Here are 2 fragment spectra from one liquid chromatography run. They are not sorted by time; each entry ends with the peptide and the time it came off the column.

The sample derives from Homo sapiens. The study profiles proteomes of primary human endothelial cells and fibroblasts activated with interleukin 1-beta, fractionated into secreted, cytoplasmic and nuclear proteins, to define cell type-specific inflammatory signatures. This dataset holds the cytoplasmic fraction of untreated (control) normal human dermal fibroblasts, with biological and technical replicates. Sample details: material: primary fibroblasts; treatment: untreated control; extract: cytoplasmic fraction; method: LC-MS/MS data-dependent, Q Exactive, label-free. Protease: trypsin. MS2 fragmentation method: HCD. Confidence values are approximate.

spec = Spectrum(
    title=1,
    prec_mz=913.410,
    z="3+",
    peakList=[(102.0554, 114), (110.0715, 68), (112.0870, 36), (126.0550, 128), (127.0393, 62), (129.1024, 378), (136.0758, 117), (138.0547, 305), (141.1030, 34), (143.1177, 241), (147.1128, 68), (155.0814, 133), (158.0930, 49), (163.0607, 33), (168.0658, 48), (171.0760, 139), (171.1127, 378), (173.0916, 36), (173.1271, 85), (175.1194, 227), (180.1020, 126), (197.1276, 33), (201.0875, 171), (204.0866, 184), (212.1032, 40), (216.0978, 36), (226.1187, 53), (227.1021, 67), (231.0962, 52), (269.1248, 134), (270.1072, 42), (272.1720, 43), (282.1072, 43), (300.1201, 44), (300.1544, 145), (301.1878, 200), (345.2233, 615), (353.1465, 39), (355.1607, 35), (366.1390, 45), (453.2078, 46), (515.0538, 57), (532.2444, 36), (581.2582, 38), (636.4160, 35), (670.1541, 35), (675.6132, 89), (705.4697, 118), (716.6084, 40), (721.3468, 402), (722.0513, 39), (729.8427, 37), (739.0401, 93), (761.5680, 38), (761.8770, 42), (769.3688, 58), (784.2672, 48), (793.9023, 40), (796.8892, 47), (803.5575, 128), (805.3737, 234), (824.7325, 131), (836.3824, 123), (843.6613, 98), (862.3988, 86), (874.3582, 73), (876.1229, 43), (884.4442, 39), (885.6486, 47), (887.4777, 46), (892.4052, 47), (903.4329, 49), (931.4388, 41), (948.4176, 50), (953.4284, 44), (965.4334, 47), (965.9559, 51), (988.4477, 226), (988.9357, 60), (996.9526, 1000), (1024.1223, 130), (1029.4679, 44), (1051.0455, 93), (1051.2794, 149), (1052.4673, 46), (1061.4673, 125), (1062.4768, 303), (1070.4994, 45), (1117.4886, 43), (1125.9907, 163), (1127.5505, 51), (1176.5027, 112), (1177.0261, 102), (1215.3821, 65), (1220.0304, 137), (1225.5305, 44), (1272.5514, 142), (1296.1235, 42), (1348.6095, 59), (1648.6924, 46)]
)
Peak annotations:
102.0554 imm(E)
112.0870 imm(R-NH3)
136.0758 imm(Y)
143.1177 a_2
158.0930 y_1-NH3
171.1127 b_2
173.0916 int. AE-CO
175.1194 y_1
201.0875 int. AE
216.0978 int. AGS
226.1187 int. PAG
227.1021 int. EP
231.0962 int. TE
300.1544 b_3
345.2233 y_3
355.1607 int. EPAG
721.3468 y_7
836.3824 y_8
948.4176 y_18++
953.4284 b_10-H2O
965.4334 y_9
988.4477 y_19-NH3++
996.9526 y_19++
1052.4673 y_20-H2O++
1061.4673 y_20++
1062.4768 y_10
1117.4886 y_21-NH3++
1125.9907 y_21++
1176.5027 y_22++
1220.0304 y_23++
1225.5305 y_11
Proposed peptides:
* VAESTEEPAGSNRGQYPEDSSSDGLR [99%]
tR = 28.1 min

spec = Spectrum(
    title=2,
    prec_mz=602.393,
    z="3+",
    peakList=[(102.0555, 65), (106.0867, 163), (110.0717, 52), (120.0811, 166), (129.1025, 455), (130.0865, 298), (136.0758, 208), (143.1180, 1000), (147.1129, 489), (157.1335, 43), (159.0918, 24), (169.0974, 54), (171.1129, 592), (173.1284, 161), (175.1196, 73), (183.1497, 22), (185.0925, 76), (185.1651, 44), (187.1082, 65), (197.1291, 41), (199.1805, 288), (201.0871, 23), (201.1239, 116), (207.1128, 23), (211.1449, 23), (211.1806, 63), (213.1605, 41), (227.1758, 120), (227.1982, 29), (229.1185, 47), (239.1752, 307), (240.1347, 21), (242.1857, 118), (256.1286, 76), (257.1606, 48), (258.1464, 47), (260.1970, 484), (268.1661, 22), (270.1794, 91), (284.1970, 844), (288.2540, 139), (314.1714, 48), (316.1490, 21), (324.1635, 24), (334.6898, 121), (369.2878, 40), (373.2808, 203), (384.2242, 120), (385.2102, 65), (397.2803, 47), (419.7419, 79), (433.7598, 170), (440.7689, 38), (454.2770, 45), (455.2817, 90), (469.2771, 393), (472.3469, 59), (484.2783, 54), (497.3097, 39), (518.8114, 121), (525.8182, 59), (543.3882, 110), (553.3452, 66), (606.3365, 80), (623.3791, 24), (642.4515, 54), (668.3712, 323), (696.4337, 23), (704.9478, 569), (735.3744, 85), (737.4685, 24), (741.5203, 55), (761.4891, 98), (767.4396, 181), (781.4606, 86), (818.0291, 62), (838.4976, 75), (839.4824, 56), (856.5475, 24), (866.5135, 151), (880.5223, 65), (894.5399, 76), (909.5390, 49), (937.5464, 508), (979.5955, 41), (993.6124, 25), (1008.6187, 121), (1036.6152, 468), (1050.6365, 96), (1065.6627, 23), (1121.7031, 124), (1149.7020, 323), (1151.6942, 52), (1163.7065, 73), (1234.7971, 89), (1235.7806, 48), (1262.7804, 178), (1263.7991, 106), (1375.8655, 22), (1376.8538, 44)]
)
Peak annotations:
129.1025 y_1-H2O
130.0865 y_1-NH3
143.1180 a_2
147.1129 y_1
171.1129 b_2
242.1857 y_2-H2O
260.1970 y_2
270.1794 int. VVA
284.1970 b_3
314.1714 int. VDV
369.2878 a_4
373.2808 y_3
385.2102 int. DVVA
397.2803 b_4
454.2770 int. LPSR
472.3469 y_4
543.3882 y_5
553.3452 int. PSRLV
623.3791 b_12-NH3++
642.4515 y_6
668.3712 int. PSRLVD
696.4337 y_13-NH3++
704.9478 y_13++
737.4685 b_7
741.5203 y_7
761.4891 y_14++
818.0291 y_15++
856.5475 y_8
1163.7065 b_11
1262.7804 b_12
Proposed peptides:
* GLLLPSRLVDVVAVILK [99%]
tR = 233.9 min